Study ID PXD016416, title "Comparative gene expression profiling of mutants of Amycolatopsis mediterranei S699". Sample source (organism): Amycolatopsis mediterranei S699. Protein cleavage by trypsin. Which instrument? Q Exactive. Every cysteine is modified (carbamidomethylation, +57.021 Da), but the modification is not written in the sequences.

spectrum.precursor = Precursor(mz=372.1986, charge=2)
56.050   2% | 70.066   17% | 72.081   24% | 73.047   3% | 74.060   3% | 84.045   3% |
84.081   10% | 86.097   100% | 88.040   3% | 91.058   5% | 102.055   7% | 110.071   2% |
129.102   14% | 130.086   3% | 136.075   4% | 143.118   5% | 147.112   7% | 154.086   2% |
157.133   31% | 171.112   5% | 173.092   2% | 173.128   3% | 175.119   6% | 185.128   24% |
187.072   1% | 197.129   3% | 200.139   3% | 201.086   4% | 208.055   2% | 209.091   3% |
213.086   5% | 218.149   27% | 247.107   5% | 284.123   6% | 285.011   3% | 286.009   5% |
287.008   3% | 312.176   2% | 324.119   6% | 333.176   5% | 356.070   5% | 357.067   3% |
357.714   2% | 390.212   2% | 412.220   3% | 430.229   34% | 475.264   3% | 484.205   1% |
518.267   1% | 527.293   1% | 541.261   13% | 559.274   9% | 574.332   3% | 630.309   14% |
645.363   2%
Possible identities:
  LAEPDAK, 90%
Error: -4.7 ppm | Backbone bonds with an ion: 6 of 6 | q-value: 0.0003 | Organism: Amycolatopsis mediterranei | Observed mass: 742.383 Da | Residues the ladder does not order: none
Annotated peaks: 70.07 imm P, 84.05 imm E-H2O, 84.08 imm K-NH3, 86.10 imm L/I, 88.04 imm D, 102.06 imm E, 129.10 y1-H2O, 130.09 y1-NH3, 147.11 y1, 157.13 a2, 173.09 int(AE-CO), 185.13 b2, 187.07 int(DA), 200.14 y2-H2O, 201.09 int(AE), 213.09 int(PD), 218.15 y2, 284.12 int(PDA), 333.18 y3, 412.22 y4-H2O, 430.23 y4, 541.26 y5-H2O, 559.27 y5, 630.31 y6